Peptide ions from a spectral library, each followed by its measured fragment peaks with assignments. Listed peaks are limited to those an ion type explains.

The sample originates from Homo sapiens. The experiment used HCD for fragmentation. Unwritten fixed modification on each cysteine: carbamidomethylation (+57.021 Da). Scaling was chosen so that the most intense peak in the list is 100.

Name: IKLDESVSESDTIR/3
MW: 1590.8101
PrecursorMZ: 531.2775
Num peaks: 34
158.092 3 y1-NH3+
159.113 11 int. SV-CO
175.119 23 y1+
187.108 5 int. SV
189.087 20 int. ES-CO
199.071 13 int. ES-H2O
217.082 27 int. ES
229.118 9 int. LD
242.186 9 b2+
245.077 5 int. DE
271.177 3 y2-NH3+
286.104 5 int. SES-H2O
287.154 3 y5-H2O++
288.203 13 y2+
304.113 5 int. SES
357.215 4 int. KLD
358.162 7 int. LDE
389.251 54 y3+
395.189 6 y7-H2O++
445.194 5 int. LDES
470.298 7 b4+
486.266 6 y4-H2O+
504.278 33 y4+
573.298 11 y5-H2O+
591.310 100 y5+
599.338 4 b5+
668.362 15 b6-H2O+
686.372 25 b6+
702.343 15 y6-H2O+
720.352 34 y6+
767.431 3 b7-H2O+
785.438 12 b7+
789.374 13 y7-H2O+
807.385 61 y7+
How sure: secure, 98%

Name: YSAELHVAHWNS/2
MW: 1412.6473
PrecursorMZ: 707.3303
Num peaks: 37
110.071 40 immonium H
136.075 100 immonium Y
159.091 91 immonium W
201.086 20 int. AE
203.065 9 y2-NH3+
220.092 12 y2+
223.107 41 a2+
233.091 31 b2-H2O+
243.132 9 int. EL
251.102 24 b2+
288.119 22 int. SAE
301.128 21 int. WN
304.127 37 b3-H2O+
308.172 9 int. HVA
389.145 20 y3-NH3+
406.168 9 y3+
451.179 18 b4+
504.743 21 b9++
543.227 27 y4+
564.263 9 b5+
573.772 21 y10-NH3++
582.278 20 y10++
597.782 23 b10++
614.262 31 y5+
625.792 19 y11++
654.807 29 b11++
698.318 25 precursor-H2O++
698.821 35 precursor-NH3++
701.325 36 b6+
713.333 24 y6+
800.381 24 b7+
850.391 53 y7+
871.424 32 b8+
963.474 22 y8+
1008.489 47 b9+
1092.514 8 y9+
1163.538 10 y10+
How sure: secure, 99%

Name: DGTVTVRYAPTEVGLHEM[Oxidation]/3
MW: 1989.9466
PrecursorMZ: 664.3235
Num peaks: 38
102.055 12 immonium E
110.071 27 immonium H
136.075 35 immonium Y
171.112 14 int. GL
173.055 14 b2+
173.128 42 int. TV-CO
181.097 7 int. PT-H2O
199.109 8 int. PT
201.123 28 int. TV
246.108 16 a3+
256.092 47 b3-H2O+
267.107 7 int. HE
274.103 45 b3+
277.084 7 y2-H2O+
295.095 7 y2+
355.159 22 b4-H2O+
368.154 8 y3-CH4SO+
432.153 53 y3+
514.740 40 y9++
602.258 66 y5+
700.832 7 y12-H2O++
701.326 38 y6+
709.836 7 y12++
727.369 20 y13-CH4SO++
729.382 7 b7+
750.866 12 y13-NH3++
759.371 21 y13++
777.893 25 y14-CH4SO++
800.889 26 y14-H2O++
809.898 100 y14++
830.360 20 y7+
850.417 21 y15-H2O++
859.428 59 y15++
892.442 14 b8+
931.412 17 y8+
945.469 12 b9-H2O+
963.487 50 b9+
1028.467 53 y9+
How sure: secure, 99%